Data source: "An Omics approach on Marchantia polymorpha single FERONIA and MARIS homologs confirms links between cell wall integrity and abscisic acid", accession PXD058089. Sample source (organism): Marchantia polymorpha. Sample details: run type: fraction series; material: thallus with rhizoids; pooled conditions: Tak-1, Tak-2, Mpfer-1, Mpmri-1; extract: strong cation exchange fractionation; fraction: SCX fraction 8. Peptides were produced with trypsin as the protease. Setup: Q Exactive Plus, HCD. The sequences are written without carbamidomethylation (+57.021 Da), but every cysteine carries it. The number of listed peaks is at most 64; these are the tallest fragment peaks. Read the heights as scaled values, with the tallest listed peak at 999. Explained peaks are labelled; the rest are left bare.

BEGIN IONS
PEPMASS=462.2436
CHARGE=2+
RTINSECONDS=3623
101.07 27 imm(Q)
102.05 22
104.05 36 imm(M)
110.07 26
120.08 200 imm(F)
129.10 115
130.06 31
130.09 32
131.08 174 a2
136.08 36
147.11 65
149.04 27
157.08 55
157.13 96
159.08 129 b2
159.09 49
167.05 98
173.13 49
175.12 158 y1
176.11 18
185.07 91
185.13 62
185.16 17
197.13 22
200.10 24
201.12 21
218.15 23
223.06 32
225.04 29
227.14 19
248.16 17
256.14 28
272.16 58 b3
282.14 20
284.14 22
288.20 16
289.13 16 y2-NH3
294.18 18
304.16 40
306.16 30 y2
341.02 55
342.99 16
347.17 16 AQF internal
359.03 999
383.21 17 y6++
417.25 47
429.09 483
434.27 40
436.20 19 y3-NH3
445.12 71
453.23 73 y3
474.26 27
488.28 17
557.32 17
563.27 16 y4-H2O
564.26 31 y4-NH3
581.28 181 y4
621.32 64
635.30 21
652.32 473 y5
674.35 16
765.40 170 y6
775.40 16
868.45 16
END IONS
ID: SAIAQFMR, probability 99%
Modifications: none; Formula: C40H66N12O11S; Precursor error: +3.4 ppm; Bond coverage: 6 of 7; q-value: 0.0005; Taxon: Marchantia polymorpha; Neutral mass: 922.473 Da; Order not shown by the fragments: S1-A2